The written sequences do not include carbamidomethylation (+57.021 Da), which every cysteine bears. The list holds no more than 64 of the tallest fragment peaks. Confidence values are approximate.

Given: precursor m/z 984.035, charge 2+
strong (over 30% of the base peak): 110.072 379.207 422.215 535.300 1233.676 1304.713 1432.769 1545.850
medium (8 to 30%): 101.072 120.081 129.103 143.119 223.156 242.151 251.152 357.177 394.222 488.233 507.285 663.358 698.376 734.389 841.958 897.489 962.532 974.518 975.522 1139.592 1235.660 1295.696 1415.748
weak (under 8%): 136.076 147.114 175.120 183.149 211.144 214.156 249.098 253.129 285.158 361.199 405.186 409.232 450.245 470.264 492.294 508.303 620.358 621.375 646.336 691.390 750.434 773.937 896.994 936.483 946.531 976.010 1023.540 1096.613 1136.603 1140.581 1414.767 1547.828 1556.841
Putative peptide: (carb)-LQHIQAPLSWELVRPH
Posterior probability: 0.99
Lower-ranked matches: none in contention
Mods: carbamylation on the N-terminus | Monoisotopic mass: 1966.0537 Da | Source protein: Thiol S-methyltransferase TMT1A (TMT1A, Q9H8H3) | Residues: 222-237 | Organism: Homo sapiens | Measured neutral mass: 1966.055 Da
Fragment annotation:
- Imm-Q, 101.072
- Imm-H, 110.072
- a1, 129.103
- internal PL-CO, 183.149
- internal PL, 211.144
- internal IQ-CO, 214.156
- internal HI-CO, 223.156
- internal IQ, 242.151
- internal HI, 251.152
- y2, 253.129
- b2, 285.158
- internal QHI, 379.207
- a3, 394.222
- b3-NH3, 405.186
- y3, 409.232
- b3, 422.215
- internal HIQA, 450.245
- b9-H2O++, 507.285
- y4, 508.303
- b4, 535.300
- y5, 621.375
- b5-NH3, 646.336
- b5, 663.358
- b6, 734.389
- y6, 750.434
- y14++, 841.958
- y15-H2O++, 896.994
- b15-H2O++, 897.489
- prec-NH3++, 975.522
- y8, 1023.540
- y9, 1136.603
- y10, 1233.676
- y11, 1304.713
- y12-H2O, 1414.767
- y12-NH3, 1415.748
- y12, 1432.769
- y13, 1545.850

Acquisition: Sample origin: Homo sapiens. How were the ions fragmented? By HCD.